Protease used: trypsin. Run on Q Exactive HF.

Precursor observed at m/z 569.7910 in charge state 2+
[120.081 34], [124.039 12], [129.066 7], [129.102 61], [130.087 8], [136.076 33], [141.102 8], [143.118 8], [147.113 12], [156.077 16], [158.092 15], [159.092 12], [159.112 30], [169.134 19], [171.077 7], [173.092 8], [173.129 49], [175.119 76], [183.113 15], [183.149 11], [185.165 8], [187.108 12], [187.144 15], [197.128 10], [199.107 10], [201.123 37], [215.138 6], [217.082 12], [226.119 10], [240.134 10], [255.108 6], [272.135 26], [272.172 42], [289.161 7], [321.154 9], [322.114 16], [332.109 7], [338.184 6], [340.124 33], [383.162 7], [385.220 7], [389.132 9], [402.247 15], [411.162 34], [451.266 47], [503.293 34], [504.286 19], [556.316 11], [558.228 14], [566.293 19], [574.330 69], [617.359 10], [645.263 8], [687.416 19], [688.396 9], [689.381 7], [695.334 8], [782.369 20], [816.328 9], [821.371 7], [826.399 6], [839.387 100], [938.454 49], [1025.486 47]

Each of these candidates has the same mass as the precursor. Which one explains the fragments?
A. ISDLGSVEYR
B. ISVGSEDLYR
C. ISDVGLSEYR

Choice B (ISVGSEDLYR).

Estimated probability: 99%
Matched peaks: Y immonium (136.076) | y1-NH3 (158.092) | internal SV-CO (159.112) | a2 (173.129) | y1 (175.119) | b2-H2O (183.113) | internal SV (187.108) | b2 (201.123) | internal SE (217.082) | y2-NH3 (321.154) | internal SED (332.109) | y2 (338.184) | internal GSED (389.132) | y3 (451.266) | y4 (566.293) | y5 (695.334) | y6 (782.369) | y7-H2O (821.371) | y7 (839.387) | y8 (938.454) | y9 (1025.486)